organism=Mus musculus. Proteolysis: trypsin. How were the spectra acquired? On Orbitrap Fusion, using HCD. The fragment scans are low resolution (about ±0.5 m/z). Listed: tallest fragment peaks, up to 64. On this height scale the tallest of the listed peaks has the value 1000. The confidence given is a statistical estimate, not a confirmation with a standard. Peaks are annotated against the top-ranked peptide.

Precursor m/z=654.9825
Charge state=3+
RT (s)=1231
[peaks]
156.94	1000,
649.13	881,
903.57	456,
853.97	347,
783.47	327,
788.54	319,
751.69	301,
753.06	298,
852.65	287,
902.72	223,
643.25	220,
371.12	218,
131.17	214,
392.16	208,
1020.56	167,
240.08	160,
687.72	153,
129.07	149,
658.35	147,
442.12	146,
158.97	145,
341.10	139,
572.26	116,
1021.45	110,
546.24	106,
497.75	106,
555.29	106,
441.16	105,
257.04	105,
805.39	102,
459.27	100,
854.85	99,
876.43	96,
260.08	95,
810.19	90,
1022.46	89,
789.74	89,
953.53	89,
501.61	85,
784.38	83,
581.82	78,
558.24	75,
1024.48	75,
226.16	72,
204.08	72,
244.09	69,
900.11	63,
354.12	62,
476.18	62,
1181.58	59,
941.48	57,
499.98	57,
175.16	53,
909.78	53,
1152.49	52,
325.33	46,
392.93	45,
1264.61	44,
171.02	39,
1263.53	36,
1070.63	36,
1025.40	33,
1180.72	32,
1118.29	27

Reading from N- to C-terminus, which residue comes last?
Lysine, i.e. K.

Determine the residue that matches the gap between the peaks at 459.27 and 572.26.
Gap: 112.99 | Match: leucine or isoleucine (L/I) | Residue mass: 113.08

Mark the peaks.
204.08 y2 +GK, 341.10 y3 +H, 171.02 y3++, 658.35 y6 +STE, 805.39 y7 +F, 876.43 y8 +A, 1020.56 y10 +GS, 1263.53 y12 +DK, 753.06 y14++ +LQ, 788.54 y15++ +A, 853.97 y16++ +M, 257.04 b2 +QQ, 459.27 b4 +MA, 572.26 b5 +L, 240.08 b2-NH3, 371.12 b3-NH3, 441.16 b4-H2O, 442.12 b4-NH3, 555.29 b5-NH3, 900.11 b17-H2O++, 129.07 y1-H2O or b2++, 649.13 precursor-H2O+++, 1021.45 y10 13C

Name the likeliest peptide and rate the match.
QQMALQDKGSAFSTEHGK
Confidence: 99%
Also possible: none found

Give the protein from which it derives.
UV radiation resistance-associated protein (Uvrag, Q8K245), residues 267 to 284; the same sequence is also encoded elsewhere (other genes: 1).